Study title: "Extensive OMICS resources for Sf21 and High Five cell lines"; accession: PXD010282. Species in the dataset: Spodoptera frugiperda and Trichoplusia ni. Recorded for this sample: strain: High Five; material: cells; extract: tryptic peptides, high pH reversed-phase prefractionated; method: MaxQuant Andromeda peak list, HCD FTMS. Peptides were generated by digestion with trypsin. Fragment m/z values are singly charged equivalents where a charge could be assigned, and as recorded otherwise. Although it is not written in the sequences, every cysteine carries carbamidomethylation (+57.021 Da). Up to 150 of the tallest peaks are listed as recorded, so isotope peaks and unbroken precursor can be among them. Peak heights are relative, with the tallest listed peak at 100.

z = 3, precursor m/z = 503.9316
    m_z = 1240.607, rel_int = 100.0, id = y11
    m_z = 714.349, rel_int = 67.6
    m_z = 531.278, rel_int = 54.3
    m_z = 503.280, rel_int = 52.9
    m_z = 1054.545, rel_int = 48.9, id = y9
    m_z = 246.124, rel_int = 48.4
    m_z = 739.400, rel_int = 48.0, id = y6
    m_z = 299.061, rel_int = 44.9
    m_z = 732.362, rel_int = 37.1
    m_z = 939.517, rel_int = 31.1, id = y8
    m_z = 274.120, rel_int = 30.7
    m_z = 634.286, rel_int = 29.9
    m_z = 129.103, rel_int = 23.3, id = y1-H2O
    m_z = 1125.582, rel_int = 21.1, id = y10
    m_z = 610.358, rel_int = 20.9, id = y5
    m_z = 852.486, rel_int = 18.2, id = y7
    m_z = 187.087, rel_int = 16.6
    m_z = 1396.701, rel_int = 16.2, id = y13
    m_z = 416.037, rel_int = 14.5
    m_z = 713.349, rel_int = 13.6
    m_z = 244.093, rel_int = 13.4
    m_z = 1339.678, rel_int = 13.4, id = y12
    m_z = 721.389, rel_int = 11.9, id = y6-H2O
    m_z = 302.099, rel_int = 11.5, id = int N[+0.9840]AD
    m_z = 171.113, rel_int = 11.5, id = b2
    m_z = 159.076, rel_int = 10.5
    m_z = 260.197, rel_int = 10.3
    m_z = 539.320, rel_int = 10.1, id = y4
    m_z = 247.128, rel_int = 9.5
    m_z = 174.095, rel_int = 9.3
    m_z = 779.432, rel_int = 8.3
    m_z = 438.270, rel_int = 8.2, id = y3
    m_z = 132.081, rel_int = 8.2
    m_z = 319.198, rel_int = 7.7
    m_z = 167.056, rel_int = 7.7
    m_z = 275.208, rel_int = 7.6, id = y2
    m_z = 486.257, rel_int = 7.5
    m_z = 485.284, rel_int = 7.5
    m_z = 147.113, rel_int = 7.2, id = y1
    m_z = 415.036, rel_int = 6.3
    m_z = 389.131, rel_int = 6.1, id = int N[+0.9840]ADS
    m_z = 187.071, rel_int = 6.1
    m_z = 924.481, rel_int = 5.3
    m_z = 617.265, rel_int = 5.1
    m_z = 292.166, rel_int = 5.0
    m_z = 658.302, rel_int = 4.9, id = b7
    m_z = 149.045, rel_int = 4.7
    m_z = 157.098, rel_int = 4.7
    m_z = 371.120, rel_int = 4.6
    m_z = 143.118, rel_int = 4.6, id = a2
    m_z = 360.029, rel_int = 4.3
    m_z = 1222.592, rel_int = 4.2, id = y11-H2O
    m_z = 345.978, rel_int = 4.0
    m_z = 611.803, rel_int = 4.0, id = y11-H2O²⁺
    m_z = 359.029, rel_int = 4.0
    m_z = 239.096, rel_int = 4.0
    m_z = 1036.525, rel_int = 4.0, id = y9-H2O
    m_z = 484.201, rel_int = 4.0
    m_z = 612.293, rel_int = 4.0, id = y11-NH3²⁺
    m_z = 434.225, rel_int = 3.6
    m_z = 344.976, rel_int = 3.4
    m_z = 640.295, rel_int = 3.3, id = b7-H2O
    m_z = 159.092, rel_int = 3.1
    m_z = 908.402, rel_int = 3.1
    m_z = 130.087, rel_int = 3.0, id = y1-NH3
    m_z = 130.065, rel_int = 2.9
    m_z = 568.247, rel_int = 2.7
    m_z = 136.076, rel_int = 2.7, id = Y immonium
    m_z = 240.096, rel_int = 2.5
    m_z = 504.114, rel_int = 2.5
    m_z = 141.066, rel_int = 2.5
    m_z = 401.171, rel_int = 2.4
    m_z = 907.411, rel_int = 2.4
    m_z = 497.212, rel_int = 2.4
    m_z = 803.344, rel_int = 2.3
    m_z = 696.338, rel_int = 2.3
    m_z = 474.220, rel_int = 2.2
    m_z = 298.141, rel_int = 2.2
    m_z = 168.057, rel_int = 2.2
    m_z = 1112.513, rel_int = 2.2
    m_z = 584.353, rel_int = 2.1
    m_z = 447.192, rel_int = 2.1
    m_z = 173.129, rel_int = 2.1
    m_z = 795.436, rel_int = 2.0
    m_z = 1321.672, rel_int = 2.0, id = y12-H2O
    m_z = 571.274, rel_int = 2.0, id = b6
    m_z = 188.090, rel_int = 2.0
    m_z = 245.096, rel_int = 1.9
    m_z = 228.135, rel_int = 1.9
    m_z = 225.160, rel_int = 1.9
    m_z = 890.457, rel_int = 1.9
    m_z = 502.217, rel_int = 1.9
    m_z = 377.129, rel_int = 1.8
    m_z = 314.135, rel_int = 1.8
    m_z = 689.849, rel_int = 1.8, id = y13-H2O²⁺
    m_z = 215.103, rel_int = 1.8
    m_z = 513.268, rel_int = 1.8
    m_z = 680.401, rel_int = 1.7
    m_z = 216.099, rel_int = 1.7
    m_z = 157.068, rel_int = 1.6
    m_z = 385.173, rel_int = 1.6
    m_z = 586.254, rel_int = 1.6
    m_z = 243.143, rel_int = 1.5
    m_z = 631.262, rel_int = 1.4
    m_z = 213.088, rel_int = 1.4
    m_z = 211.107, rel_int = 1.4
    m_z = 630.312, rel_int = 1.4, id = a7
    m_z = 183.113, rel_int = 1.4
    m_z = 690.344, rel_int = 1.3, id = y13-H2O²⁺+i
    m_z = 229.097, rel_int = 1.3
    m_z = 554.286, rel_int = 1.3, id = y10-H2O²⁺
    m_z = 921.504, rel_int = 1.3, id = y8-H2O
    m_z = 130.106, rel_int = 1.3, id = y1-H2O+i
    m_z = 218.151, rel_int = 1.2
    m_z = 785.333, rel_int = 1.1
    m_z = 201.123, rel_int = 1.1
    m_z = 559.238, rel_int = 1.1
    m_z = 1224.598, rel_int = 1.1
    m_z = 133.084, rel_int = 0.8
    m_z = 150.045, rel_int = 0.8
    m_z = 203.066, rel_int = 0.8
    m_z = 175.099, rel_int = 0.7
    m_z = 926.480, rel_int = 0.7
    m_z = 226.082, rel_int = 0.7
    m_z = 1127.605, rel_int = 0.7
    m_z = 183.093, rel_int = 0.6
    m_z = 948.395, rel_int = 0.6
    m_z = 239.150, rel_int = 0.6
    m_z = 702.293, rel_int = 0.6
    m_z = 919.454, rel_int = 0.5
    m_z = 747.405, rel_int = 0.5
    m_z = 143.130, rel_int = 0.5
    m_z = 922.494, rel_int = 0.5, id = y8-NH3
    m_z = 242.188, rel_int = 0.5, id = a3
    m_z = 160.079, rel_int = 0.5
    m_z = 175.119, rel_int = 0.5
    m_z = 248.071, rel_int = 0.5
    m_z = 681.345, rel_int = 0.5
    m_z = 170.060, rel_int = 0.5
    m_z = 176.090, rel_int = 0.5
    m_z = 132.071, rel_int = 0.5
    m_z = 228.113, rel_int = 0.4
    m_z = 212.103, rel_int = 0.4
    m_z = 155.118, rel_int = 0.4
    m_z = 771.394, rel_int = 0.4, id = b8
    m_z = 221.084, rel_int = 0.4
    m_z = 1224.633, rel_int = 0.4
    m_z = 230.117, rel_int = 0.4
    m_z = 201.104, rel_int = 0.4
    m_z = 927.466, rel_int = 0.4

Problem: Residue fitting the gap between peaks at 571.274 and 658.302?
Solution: Spacing 87.028 -> serine (S), residue mass 87.032.

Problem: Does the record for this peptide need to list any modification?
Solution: Yes, this peptide carries deamidation on N4.

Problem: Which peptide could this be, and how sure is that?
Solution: LGVN[+0.9840]ADSIEATYKK
P(correct): 95%

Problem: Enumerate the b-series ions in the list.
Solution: b2, b6, b7 and b8.

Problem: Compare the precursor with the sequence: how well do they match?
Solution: Theoretical m/z 503.9314; mass error +0.5 ppm.

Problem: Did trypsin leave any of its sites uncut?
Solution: Yes, 1; the enzyme did not cut after K13.

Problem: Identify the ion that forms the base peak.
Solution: m/z 1240.607 is labelled y11, which refers to the last 11 residues (NADSIEATYKK), charge 1+.